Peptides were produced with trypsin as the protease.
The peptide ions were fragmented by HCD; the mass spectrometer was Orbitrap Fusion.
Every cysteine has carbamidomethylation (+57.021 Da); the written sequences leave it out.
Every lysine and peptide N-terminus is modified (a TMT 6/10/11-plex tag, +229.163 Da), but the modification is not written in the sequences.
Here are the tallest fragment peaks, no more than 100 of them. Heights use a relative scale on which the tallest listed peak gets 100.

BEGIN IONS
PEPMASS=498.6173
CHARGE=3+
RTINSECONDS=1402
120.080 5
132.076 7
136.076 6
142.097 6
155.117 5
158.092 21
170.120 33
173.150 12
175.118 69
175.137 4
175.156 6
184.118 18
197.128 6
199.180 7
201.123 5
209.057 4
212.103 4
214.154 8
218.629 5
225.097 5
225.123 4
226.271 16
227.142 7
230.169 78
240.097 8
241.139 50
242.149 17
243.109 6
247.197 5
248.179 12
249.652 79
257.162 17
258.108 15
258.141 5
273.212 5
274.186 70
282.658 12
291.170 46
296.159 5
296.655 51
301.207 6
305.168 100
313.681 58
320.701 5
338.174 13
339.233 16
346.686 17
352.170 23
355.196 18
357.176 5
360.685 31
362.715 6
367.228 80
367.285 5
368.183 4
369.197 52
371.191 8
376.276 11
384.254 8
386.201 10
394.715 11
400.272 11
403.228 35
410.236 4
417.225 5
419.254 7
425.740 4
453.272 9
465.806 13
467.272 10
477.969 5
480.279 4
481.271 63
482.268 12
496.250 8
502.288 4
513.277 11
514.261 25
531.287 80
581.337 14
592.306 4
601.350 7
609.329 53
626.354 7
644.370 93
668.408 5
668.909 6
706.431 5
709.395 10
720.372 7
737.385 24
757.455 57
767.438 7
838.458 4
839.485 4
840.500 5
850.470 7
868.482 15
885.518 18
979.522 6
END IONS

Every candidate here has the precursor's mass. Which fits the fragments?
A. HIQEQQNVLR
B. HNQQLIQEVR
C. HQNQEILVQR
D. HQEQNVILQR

Result: B, HNQQLIQEVR. Number of matched b and y ions: 3 for A, 17 for B, 10 for C and 3 for D.

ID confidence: secure
Marked peaks:
175.118	y_1
274.186	y_2
403.228	y_3
531.287	y_4
644.370	y_5
757.455	y_6
885.518	y_7
367.228	b_1
184.118	b_1^2+
481.271	b_2
241.139	b_2^2+
609.329	b_3
305.168	b_3^2+
737.385	b_4
369.197	b_4^2+
850.470	b_5
425.740	b_5^2+
158.092	y_1-NH3
257.162	y_2-NH3
386.201	y_3-NH3
513.277	y_4-H2O
514.261	y_4-NH3
313.681	y_5-H2O^2+
868.482	y_7-NH3
592.306	b_3-NH3
296.655	b_3-NH3^2+
360.685	b_4-NH3^2+
417.225	b_5-NH3^2+
339.233	a_1
453.272	a_2
581.337	a_3
709.395	a_4
214.154	int(QL-CO)
240.097	int(QE-H2O)
242.149	int(QL)
243.109	int(NQ)
258.108	int(QE)
357.176	int(QEV)
371.191	int(IQE)
230.169	tag ion